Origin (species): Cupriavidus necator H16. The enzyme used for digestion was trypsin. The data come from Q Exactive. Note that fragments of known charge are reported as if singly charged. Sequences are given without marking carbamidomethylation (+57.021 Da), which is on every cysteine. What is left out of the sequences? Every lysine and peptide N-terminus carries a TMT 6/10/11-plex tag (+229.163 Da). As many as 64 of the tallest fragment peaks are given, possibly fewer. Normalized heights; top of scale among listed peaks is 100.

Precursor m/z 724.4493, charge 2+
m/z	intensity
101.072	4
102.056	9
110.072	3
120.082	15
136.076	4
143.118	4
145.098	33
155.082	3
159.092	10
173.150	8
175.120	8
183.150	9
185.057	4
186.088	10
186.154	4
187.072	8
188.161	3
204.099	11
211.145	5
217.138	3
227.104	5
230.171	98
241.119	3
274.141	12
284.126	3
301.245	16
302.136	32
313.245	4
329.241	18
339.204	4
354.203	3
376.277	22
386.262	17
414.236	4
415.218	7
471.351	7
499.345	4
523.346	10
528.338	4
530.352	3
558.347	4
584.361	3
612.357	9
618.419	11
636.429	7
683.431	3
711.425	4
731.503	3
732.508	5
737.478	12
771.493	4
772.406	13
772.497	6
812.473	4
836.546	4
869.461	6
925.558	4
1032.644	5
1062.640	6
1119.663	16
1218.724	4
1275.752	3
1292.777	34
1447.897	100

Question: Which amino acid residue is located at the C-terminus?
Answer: Lysine, written K.

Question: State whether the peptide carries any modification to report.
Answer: No.

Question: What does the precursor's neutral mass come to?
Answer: The value is 1446.884 Da, the product of (m/z − 1.00728) and 2.

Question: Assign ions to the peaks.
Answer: 376.277 y1, 523.346 y2, 636.429 y3, 737.478 y4, 836.546 y5, 1062.640 y7, 1119.663 y8, 329.241 b1, 386.262 b2, 612.357 b4, 711.425 b5, 812.473 b6, 925.558 b7, 618.419 y3-H2O, 301.245 a1, 584.361 a4, 683.431 a5, 1447.897 prec, 284.126 GPE internal, 102.056 Imm-E, 120.082 Imm-F, 230.171 intact tag

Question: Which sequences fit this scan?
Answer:
  VGPEVTLFK | secure

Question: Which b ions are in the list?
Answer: b1, b2, b4, b5, b6 and b7.

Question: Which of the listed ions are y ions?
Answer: y1, y2, y3, y4, y5, y7 and y8.

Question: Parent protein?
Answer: Zinc-type alcohol dehydrogenase-like protein (H16_B1699, Q0K0J0), residues 74 to 82.

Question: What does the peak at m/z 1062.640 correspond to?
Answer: The peak at m/z 1062.640 is y7: the last 7 residues (PEVTLFK), charge 1+.